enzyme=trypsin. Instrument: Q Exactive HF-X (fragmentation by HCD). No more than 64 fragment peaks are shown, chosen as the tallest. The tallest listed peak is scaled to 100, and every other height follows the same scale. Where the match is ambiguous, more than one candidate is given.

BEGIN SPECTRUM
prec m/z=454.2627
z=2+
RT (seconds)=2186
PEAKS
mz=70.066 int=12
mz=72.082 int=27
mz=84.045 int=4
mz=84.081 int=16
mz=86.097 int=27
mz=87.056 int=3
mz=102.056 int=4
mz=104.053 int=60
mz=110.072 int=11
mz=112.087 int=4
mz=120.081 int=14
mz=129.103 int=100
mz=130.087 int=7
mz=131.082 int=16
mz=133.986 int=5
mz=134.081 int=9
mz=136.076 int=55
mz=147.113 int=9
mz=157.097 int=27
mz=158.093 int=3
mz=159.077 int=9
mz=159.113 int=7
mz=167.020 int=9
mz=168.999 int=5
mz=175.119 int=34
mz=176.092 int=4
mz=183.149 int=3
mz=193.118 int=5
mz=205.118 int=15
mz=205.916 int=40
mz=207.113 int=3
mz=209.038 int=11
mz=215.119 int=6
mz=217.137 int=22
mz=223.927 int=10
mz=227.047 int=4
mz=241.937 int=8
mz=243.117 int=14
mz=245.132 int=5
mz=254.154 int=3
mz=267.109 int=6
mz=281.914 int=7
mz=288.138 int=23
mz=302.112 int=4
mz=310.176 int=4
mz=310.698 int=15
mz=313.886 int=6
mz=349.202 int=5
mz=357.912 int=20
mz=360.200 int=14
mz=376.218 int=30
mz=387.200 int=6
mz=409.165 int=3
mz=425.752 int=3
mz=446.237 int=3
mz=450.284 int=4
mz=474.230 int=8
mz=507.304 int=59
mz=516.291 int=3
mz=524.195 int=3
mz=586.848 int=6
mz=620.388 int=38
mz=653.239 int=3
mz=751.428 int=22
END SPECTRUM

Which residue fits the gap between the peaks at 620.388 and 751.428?
The distance between the peaks is 131.040, which fits the residue mass of methionine (M), 131.040.

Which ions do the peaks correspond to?
72.08 [imm. V]; 84.08 [imm. K-NH3]; 86.10 [imm. L/I]; 104.05 [imm. M]; 112.09 [imm. R-NH3]; 120.08 [imm. F]; 129.10 [a2]; 157.10 [b2]; 158.09 [y1-NH3]; 175.12 [y1]; 217.14 [int. ML-CO]; 245.13 [int. ML]; 254.15 [y4 2+]; 288.14 [b3]; 310.70 [y5 2+]; 376.22 [y6 2+]; 425.75 [y7 2+]; 450.28 [y3]; 507.30 [y4]; 620.39 [y5]; 751.43 [y6]

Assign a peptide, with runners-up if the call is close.
#1 GVMLGFKR, probability 0.99

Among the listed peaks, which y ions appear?
y1, y3, y4, y5, y6 and y7.

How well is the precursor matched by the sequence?
The calculated m/z comes out at 454.2627, for an error of -0.1 ppm.

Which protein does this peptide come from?
Ribosomal protein L35 (Esi_0391_0021, D7G033), residues 60 to 67.